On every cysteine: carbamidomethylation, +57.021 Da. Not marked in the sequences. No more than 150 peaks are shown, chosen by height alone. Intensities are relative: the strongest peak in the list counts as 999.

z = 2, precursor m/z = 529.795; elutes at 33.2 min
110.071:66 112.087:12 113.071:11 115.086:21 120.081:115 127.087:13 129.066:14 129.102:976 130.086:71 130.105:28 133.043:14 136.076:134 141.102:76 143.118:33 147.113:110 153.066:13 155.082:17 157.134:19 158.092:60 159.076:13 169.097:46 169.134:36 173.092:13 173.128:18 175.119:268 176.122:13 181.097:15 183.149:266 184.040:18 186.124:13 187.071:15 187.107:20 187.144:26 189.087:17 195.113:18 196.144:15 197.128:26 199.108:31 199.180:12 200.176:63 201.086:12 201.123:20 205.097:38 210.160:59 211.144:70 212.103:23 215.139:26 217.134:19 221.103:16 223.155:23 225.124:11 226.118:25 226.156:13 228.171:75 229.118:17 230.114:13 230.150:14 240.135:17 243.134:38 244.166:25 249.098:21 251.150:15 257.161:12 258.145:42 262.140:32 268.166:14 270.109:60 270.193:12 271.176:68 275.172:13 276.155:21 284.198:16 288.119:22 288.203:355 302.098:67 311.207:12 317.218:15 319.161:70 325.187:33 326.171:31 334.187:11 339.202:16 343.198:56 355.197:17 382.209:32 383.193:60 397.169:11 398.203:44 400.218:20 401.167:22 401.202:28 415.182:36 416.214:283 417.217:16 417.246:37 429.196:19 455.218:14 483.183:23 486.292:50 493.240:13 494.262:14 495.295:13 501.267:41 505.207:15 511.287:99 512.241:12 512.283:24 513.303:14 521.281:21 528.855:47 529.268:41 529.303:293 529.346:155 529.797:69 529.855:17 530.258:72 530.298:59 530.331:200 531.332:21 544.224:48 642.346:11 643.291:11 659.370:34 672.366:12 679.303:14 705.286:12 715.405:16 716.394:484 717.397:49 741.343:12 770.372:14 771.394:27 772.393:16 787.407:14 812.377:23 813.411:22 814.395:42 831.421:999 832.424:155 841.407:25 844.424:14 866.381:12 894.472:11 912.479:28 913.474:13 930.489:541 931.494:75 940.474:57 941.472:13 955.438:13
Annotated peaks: [(175.119, "y1"), (288.203, "y2"), (417.246, "y3"), (659.370, "y5"), (716.394, "y6"), (831.421, "y7"), (416.214, "y7++"), (930.489, "y8"), (228.171, "b2"), (343.198, "b3"), (400.218, "b4"), (642.346, "b6"), (771.394, "b7"), (158.092, "y1-NH3"), (270.193, "y2-H2O"), (271.176, "y2-NH3"), (513.303, "y4-NH3"), (813.411, "y7-H2O"), (814.395, "y7-NH3"), (912.479, "y8-H2O"), (210.160, "b2-H2O"), (211.144, "b2-NH3"), (325.187, "b3-H2O"), (326.171, "b3-NH3"), (382.209, "b4-H2O"), (383.193, "b4-NH3"), (512.241, "b5-NH3"), (200.176, "a2"), (521.281, "prec-NH3++"), (529.797, "prec++"), (159.076, "int GE-CO"), (187.071, "int GE"), (215.139, "int EI-CO"), (225.124, "int EI-H2O"), (243.134, "int EI"), (302.098, "int N[Deamidated]GE"), (401.167, "int VN[Deamidated]GE"), (415.182, "int N[Deamidated]GEI"), (429.196, "int GEIE"), (112.087, "immonium R-NH3"), (176.122, "y1 isotope"), (530.298, "prec++ isotope"), (717.397, "y6 isotope"), (772.393, "b7 isotope"), (832.424, "y7 isotope"), (931.494, "y8 isotope")]
Suggested sequence: KVN[Deamidated]GEIEIR
Assignment confidence: 99%
Modifications: deamidation on N3 | Share of listed intensity explained: 50% | Cleavages seen: 7 of 8 | Order not shown by the fragments: E5-I6

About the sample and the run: Source species: Homo sapiens. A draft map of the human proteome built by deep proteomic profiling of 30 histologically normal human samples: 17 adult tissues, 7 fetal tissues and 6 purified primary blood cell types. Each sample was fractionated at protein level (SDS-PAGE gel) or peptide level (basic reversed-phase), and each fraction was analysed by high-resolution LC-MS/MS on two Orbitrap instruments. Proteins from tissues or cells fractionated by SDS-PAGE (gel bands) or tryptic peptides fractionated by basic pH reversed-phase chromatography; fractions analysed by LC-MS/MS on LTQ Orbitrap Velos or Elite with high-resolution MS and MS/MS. Experimental condition: clinical group: histologically normal; time: adult; material: frontal cortex; extract: SDS-PAGE gel protein fractionation; method: gel fractionation, LTQ Orbitrap Elite; fraction: 11. Proteolytic enzyme: trypsin. These are HCD spectra.